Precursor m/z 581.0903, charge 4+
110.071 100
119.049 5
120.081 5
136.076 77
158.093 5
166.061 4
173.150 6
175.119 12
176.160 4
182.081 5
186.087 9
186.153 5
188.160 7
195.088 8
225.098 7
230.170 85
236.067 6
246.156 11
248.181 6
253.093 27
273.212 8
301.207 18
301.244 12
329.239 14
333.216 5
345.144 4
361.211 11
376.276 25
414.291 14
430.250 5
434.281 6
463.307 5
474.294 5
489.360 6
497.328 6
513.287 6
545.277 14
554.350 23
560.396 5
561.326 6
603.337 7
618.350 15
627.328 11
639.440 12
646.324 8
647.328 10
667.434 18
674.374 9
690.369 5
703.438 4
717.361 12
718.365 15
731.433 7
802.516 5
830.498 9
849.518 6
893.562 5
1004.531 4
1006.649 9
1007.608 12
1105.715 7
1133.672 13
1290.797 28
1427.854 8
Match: (tmt)-ALM(ox)GLYHGQVLC(cam)K(tmt)K(tmt), 99%
Calculated mass: 2320.3368 Da
Precursor mass error: -2.0 ppm
Intensity explained: 59%
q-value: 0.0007
From protein: Trifunctional enzyme subunit alpha, mitochondrial (HADHA, P40939)
Location: 338-351
Species: Homo sapiens
Observed mass: 2320.332 Da
Ions assigned: 110.071 is imm H; 230.170 is whole tag; 136.076 is imm Y; 1290.797 is y7; 376.276 is y1; 554.350 is b4-CH4SO; 667.434 is b5-CH4SO; 301.207 is b1; 618.350 is b4; 414.291 is b2; 186.087 is int. GQ; 830.498 is b6-CH4SO; 1006.649 is y4; 273.212 is a1; 195.088 is int. HG; 1427.854 is y8; 731.433 is b5; 1105.715 is y5; 497.328 is b3-CH4SO; 561.326 is b3; 158.093 is int. GQ-CO; 893.562 is y3; 703.438 is a5

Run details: Sample: Homo sapiens. The protease used was trypsin. MS/MS acquired on Q Exactive HF-X. Charge deconvolution was applied to those fragments whose charge was readable.